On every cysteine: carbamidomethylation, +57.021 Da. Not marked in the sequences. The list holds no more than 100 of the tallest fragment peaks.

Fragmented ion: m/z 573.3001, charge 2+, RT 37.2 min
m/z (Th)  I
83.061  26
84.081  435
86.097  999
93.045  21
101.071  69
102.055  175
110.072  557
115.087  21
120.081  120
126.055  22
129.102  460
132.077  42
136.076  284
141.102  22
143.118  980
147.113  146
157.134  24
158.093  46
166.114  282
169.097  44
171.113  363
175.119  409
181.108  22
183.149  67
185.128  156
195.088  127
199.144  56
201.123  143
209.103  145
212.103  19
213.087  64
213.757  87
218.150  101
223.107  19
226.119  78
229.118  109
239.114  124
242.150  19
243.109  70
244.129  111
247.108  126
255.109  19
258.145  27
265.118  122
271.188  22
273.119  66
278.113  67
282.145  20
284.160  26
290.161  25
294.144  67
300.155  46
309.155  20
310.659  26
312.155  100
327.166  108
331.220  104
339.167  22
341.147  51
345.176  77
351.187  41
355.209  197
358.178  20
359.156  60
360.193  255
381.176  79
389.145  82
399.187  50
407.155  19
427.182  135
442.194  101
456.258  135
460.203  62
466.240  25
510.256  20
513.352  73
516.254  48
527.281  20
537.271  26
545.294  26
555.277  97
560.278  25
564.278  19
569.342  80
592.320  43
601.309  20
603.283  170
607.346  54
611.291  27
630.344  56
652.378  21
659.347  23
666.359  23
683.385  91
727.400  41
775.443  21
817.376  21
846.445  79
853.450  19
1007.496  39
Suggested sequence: GLEYNLTHAK (confident)
Modifications: none; Theoretical neutral mass: 1144.5877 Da; Mass error: -1.8 ppm; Share of listed intensity explained: 51%; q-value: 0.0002; Protein match: Protein SCP160 (SCP160, P06105); Precursor neutral mass: 1144.586 Da; Residues whose order the peaks leave open: G1-L2
Marked peaks: 84.081 -> Imm-K-NH3, 86.097 -> Imm-L/I, 102.055 -> Imm-E, 110.072 -> Imm-H, 129.102 -> y1-H2O, 136.076 -> Imm-Y, 143.118 -> a2, 147.113 -> y1, 171.113 -> b2, 201.123 -> y2-NH3, 218.150 -> y2, 282.145 -> b3-H2O, 300.155 -> b3, 355.209 -> y3, 389.145 -> internal EYN-H2O, 407.155 -> internal EYN, 456.258 -> y4, 466.240 -> internal NLTH, 569.342 -> y5, 666.359 -> y6-NH3, 683.385 -> y6, 846.445 -> y7

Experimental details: The material is from Saccharomyces cerevisiae. Recorded for this sample: medium: YPD. The enzyme used for digestion was trypsin. The spectra were recorded on Q Exactive HF.